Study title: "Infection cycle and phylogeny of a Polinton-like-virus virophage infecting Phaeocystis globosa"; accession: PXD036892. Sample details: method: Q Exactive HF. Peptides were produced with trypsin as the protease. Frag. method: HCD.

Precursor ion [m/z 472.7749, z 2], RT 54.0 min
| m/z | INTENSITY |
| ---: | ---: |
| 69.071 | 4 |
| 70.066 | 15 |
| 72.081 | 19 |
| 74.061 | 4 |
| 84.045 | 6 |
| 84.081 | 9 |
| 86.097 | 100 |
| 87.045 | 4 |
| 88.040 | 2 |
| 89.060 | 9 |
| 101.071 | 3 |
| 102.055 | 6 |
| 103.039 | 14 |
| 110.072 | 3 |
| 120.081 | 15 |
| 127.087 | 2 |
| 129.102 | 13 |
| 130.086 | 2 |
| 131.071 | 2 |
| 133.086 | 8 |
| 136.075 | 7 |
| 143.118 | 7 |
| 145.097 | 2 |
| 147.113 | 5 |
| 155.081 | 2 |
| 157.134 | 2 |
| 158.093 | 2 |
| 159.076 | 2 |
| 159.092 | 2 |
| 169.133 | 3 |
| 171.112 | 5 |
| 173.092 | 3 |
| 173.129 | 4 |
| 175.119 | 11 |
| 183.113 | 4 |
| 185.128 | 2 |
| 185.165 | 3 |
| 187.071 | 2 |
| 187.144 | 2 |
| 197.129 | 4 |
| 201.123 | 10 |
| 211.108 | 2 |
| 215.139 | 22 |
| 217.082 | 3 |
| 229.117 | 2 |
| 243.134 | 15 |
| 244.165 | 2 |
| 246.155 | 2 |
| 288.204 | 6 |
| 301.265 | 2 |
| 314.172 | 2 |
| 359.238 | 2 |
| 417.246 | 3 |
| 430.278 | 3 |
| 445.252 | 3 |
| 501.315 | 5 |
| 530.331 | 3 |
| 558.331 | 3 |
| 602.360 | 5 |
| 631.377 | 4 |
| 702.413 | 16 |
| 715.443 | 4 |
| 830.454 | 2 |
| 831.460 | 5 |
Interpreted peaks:
175.12  y1 +R
288.20  y2 +L
417.25  y3 +E
530.33  y4 +I
631.38  y5 +T
702.41  y6 +A
831.46  y7 +E
243.13  b2 +IE
314.17  b3 +A
158.09  y1-NH3
215.14  a2
145.10  int(AT-CO)
155.08  int(AT-H2O)
173.09  int(AT)
74.06  imm. T
84.05  imm. E-H2O
86.10  imm. L/I
102.06  imm. E
Top candidate: IEATIELR
Est. probability: 99%
Elemental formula: C41H73N11O14
Theoretical neutral mass: 943.5338 Da
Mass error: +1.5 ppm
Cleavages seen: 7 of 7
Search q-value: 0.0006
Order not shown by the fragments: none